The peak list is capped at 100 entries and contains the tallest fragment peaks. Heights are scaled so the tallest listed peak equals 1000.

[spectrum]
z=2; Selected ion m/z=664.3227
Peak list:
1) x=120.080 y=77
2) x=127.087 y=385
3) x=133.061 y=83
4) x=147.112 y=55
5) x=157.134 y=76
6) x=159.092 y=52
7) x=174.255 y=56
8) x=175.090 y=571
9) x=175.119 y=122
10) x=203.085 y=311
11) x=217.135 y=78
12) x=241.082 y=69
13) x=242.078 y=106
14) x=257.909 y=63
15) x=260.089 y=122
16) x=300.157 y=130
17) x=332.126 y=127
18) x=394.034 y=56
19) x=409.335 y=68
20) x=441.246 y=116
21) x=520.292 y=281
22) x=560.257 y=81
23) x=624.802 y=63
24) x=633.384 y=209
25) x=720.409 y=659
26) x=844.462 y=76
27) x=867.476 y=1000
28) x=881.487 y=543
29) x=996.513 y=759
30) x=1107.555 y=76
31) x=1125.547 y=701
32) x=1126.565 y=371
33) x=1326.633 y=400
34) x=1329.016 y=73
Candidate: AMEEFSIMTLR
Match confidence: 99%
PTMs: none
Molecular formula: C57H94N14O18S2
Calculated monoisotopic mass: 1326.6312 Da
Precursor mass error: -0.3 ppm
Explained intensity: 61%
Bond coverage: 7 of 10
Protein match: NFX1-type zinc finger-containing protein 1-like (LOC113498514, A0A7E5W1E6)
Location: 632-642
Measured neutral mass: 1326.631 Da
Order not fixed by the main ion series: A1-M2, M8-L10
Fragment assignments:
120.080	Imm-F
175.090	a_2
175.119	y_1
203.085	b_2
332.126	b_3
520.292	y_4
633.384	y_5
720.409	y_6
867.476	y_7
996.513	y_8
1107.555	y_9-H2O
1125.547	y_9

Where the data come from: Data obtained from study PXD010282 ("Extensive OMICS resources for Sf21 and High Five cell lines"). The study covers Spodoptera frugiperda and Trichoplusia ni. The sample: strain: High Five; material: cells; extract: tryptic peptides, high pH reversed-phase prefractionated; method: MaxQuant Andromeda peak list, HCD FTMS. Protein digestion was performed with trypsin. Fragment peaks have been charge-reduced to 1+ wherever their charge could be determined.